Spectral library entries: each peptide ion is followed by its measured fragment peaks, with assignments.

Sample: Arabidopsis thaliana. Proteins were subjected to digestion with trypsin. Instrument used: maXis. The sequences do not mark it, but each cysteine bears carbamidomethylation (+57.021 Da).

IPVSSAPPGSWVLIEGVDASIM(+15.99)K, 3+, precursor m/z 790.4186
243.1089[4%]
243.1333[6%] "internal IE"
284.1991[5%]
294.1471[11%] "y2"
300.1545[7%] "internal IEG"
310.2143[5%] "b3"
356.2155[4%] "internal LIE"
383.1567[4%]
399.2250[4%] "internal IEGV"
401.1649[9%] "internal EGVD"
407.2319[4%] "y3"
441.1967[13%]
472.7457[4%]
494.2659[20%] "y4"
514.2555[5%]
525.2783[12%]
526.2821[12%]
531.2790[21%]
537.2992[5%] "b6-H2O"
539.7740[10%] "y10++"
540.2806[24%]
555.3144[21%] "b6"
560.3030[7%]
565.3009[17%] "y5"
575.3110[5%]
575.7166[4%]
588.3091[4%]
589.8132[90%]
589.8714[5%]
596.3176[7%] "y11++"
646.3549[51%]
662.3201[4%] "y6-H2O"
662.3500[4%]
680.3276[38%] "y6"
702.8980[18%]
737.3964[7%]
748.3607[4%]
772.4214[13%] "y8-CH4SO"
779.3942[25%] "y7"
784.4089[5%] "precursor-H2O+++"
796.4372[5%]
806.4436[4%] "b9"
829.4528[4%]
836.4180[100%] "y8"
875.4691[11%] "b10-H2O"
878.4340[6%]
883.4835[12%]
893.4739[25%] "b10"
901.4586[6%] "y9-CH4SO"
947.4431[9%] "y9-H2O"
965.4594[71%] "y9"
967.5999[4%]
979.5312[5%]
1014.5468[4%] "y10-CH4SO"
1022.5274[5%]
1036.5385[4%]
1051.5570[4%]
1071.5345[4%] "y21-NH3++"
1078.5464[73%] "y10"
1080.5500[28%]
1177.7308[8%]
1178.6191[37%] "b12"
1191.6324[18%] "y11"
1291.7024[26%] "b13"
Confidence in the match: very strong, 99%